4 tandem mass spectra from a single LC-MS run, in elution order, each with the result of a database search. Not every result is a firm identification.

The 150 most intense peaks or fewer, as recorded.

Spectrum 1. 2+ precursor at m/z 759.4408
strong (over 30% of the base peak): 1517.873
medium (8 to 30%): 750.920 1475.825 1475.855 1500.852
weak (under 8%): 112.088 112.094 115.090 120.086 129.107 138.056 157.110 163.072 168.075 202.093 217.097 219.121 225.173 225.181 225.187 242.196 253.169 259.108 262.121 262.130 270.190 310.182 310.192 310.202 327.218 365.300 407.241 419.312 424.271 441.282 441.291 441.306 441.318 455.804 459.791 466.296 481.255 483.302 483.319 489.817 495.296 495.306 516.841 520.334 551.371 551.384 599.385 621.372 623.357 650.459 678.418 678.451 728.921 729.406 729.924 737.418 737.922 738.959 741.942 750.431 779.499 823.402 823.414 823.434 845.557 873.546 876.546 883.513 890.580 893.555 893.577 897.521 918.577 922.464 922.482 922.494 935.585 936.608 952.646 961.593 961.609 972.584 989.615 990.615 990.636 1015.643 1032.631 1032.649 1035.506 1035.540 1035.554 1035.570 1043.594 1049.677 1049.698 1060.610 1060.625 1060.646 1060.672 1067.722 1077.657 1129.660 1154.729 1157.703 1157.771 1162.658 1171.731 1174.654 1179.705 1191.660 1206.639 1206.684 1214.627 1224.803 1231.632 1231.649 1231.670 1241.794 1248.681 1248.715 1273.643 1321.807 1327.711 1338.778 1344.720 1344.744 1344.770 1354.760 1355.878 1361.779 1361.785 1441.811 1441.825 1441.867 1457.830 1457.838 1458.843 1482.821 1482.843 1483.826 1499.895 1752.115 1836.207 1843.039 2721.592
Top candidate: RIGRLVTRAAFNSG, 60%
Peak identities: 1517.873 parent, 750.920 parent-NH3²⁺, 750.431 parent-H2O²⁺, 1035.554 y10, 1361.779 y13, 779.499 b7-NH3, 922.482 y9, 327.218 b3, 1344.744 y13-NH3, 678.451 b6-NH3, 1338.778 b12-NH3, 952.646 b8, 823.402 y8, 1248.681 y12, 935.585 b8-NH3, 1231.649 y12-NH3, 1174.654 y11-NH3, 259.108 y3-H2O, 253.169 b2-NH3, 1077.657 b10-NH3, 242.196 a2, 483.319 b4, 1191.660 y11, 163.072 y2, 1241.794 b11, 466.296 b4-NH3, 678.418 b12²⁺, 112.088 imm R-NH3, 310.192 b3-NH3, 621.372 b11²⁺, 270.190 b2

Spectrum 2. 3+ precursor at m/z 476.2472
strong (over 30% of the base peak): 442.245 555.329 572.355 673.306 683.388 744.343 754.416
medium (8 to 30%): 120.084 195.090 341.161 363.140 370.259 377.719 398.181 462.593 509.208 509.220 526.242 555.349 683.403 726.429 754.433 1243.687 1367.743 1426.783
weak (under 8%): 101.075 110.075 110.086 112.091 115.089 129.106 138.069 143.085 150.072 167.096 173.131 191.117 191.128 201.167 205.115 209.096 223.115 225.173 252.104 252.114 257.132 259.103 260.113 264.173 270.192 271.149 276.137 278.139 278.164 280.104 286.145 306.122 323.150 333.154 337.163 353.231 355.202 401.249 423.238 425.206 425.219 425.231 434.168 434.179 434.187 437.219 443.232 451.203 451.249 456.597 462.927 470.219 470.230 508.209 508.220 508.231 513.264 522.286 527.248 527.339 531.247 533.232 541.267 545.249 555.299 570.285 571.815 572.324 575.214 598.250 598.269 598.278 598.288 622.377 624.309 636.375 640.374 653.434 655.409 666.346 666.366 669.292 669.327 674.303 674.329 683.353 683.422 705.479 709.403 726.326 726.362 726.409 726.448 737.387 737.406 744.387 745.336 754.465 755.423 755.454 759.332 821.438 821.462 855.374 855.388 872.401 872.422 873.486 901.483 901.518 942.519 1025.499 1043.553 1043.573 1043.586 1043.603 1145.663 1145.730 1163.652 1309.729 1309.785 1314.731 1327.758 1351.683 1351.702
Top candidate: RIGDLQAFQGHGAG, 99%
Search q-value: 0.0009 | Taxon: Homo sapiens
Peak identities: 442.245 b4, 683.388 b6, 555.329 b5, 744.343 y8, 673.306 y7, 754.416 b7, 120.084 imm F, 526.242 y6, 398.181 y5, 341.161 y4, 377.719 b7²⁺, 726.429 a7, 195.090 int. GH, 509.208 y6-NH3, 323.150 y4-H2O, 425.219 b4-NH3, 451.249 b8²⁺, 737.387 b7-NH3, 872.401 y9, 1351.683 b13, 570.285 y12-H2O²⁺, 527.248 y6 isotope, 276.137 int. FQ, 470.230 parent-H2O³⁺, 745.336 y8 isotope, 855.374 y9-NH3, 337.163 y7²⁺, 470.219 int. FQGH, 167.096 int. GH-CO, 270.192 b2, 252.114 int. GHG, 278.164 b5²⁺, 901.483 b8, 527.339 a5, 674.303 y7 isotope, 333.154 int. FQG, 666.366 b6-NH3, 873.486 a8, 755.423 b7 isotope, 286.145 int. IGD

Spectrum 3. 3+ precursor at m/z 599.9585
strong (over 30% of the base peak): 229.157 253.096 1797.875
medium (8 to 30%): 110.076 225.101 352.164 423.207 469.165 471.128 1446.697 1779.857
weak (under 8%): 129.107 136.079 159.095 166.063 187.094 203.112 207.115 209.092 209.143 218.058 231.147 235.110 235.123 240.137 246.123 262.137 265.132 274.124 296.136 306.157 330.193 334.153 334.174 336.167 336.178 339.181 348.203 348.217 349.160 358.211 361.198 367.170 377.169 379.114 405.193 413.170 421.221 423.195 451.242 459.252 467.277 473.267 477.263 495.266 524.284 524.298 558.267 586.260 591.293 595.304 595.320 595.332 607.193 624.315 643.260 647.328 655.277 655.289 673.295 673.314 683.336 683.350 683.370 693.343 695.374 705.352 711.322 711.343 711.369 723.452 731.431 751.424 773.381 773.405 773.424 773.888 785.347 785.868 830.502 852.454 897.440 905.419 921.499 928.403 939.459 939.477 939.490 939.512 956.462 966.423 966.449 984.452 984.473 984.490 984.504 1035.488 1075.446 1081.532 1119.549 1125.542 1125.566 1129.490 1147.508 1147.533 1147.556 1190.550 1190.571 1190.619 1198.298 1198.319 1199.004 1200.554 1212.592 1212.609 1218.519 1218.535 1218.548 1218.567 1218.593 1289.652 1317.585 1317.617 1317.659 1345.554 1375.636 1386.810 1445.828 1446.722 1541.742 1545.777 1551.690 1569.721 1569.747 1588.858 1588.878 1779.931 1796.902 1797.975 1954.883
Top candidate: DHVAYSWSEKAGTHPL, 99%
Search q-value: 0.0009 | Taxon: Homo sapiens
Peak identities: 1797.875 parent, 253.096 b2, 229.157 y2, 352.164 b3, 1446.697 y13, 225.101 a2, 1545.777 y14, 1569.721 b14, 586.260 b5, 1375.636 y12, 773.888 y14²⁺ isotope, 423.195 b4, 334.153 b3-H2O, 367.170 int. AGTH, 595.320 y6, 939.490 y9, 524.284 y5, 405.193 b4-H2O, 773.381 y14²⁺, 673.295 b6, 334.174 int. VAY, 655.289 b6-H2O, 1125.566 y10, 852.454 y8, 1551.690 b14-H2O, 1212.609 y11, 785.347 b14²⁺, 296.136 int. GTH, 558.267 a5, 928.403 b8-H2O, 1075.446 b9, 358.211 int. KAGT, 336.167 int. THP, 467.277 y4, 348.203 y3-H2O, 921.499 y9-H2O

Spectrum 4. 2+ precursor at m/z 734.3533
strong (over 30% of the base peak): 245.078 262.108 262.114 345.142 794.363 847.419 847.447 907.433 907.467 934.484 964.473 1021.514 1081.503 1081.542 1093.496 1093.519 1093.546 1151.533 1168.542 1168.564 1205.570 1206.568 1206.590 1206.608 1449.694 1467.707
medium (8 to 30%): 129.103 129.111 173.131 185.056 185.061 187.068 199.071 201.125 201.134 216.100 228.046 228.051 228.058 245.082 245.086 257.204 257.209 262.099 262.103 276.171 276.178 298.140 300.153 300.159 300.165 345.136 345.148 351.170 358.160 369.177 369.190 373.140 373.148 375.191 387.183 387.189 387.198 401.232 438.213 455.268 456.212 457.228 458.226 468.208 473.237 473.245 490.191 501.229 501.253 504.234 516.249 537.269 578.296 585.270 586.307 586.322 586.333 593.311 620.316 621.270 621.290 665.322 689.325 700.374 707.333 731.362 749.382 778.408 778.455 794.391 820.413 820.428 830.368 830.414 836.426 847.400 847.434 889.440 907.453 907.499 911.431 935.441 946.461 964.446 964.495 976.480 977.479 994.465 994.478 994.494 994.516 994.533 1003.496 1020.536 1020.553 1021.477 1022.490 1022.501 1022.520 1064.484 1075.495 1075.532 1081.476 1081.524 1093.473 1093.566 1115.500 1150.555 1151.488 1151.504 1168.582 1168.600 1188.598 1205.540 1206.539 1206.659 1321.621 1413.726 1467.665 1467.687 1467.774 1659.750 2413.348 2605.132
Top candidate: ADLSSFKSQELNE, 99%
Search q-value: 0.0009 | Taxon: Homo sapiens
Peak identities: 1093.519 b10, 1206.608 b11, 245.078 y2-NH3, 1168.542 y10, 1151.533 y10-NH3, 847.419 y7, 964.473 b9, 1467.707 parent, 345.142 int. SQE, 1081.524 y9, 994.478 y8, 262.103 y2, 375.191 y3, 977.479 y8-NH3, 1064.484 y9-NH3, 300.153 b3, 621.290 b6, 1188.598 b11-H2O, 369.177 b4-H2O, 836.426 b8, 456.212 b5-H2O, 387.189 b4, 1150.555 y10-H2O, 976.480 y8-H2O, 473.237 int. KSQE, 1075.495 b10-H2O, 358.160 y3-NH3, 946.461 b9-H2O, 731.362 b7-H2O, 504.234 y4, 458.226 int. SQEL, 749.382 b7, 187.068 b2

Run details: Species: Homo sapiens. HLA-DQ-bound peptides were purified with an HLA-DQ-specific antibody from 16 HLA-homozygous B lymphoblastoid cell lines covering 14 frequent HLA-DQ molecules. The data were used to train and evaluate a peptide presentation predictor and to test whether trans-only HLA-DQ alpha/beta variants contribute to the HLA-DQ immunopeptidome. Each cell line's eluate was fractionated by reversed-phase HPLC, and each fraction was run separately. HLA-DQ affinity purification with SPVL3 antibody from cell pellets, acid elution, offline C18 RP-HPLC fractionation at pH 2 (2-min fractions), with iRT peptides added; nanoLC C18 gradient, TripleTOF 5600, positive mode IDA with CID. The peptides were measured without protease digestion. Spectra were acquired on TripleTOF 5600.